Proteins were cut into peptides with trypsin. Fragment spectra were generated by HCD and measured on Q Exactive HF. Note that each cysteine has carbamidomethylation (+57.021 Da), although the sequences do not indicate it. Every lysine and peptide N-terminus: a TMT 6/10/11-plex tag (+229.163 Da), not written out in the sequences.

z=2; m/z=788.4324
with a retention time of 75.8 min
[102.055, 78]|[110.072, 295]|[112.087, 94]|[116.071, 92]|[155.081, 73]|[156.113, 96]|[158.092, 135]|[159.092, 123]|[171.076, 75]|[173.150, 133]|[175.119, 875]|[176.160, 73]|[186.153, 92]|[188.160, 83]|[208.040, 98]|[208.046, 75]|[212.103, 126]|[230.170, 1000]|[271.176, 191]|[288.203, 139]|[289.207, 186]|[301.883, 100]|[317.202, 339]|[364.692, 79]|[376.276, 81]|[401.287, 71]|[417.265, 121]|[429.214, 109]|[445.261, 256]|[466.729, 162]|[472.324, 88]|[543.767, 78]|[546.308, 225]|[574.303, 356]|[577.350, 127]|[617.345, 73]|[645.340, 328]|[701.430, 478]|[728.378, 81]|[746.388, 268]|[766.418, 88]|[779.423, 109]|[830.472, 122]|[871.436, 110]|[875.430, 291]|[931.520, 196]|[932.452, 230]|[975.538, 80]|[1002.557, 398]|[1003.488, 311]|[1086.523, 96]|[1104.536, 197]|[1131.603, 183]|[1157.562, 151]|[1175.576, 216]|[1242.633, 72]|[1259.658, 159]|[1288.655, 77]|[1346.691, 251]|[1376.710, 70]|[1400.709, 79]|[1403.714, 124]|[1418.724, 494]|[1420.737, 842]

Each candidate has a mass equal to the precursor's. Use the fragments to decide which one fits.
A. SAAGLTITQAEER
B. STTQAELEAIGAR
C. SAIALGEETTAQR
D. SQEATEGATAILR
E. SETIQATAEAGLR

It is D, SQEATEGATAILR. The matched b and y ions number 3 for A, 3 for B, 3 for C, 21 for D and 5 for E.

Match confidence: very high, 99%
Peak annotations:
102.055  imm. E
112.087  imm. R-NH3
158.092  y(1)-NH3
175.119  y(1)
230.170  tag ion
271.176  y(2)-NH3
288.203  y(2)
289.207  a(1)
317.202  b(1)
401.287  y(3)
417.265  a(2)
445.261  b(2)
472.324  y(4)
546.308  a(3)
574.303  b(3)
617.345  a(4)
645.340  b(4)
701.430  y(7)
728.378  b(5)-H2O
746.388  b(5)
779.423  prec-H2O++
830.472  y(8)
875.430  b(6)
931.520  y(9)
932.452  b(7)
1002.557  y(10)
1003.488  b(8)
1086.523  b(9)-H2O
1104.536  b(9)
1131.603  y(11)
1157.562  b(10)-H2O
1175.576  b(10)
1242.633  y(12)-NH3
1259.658  y(12)
1288.655  b(11)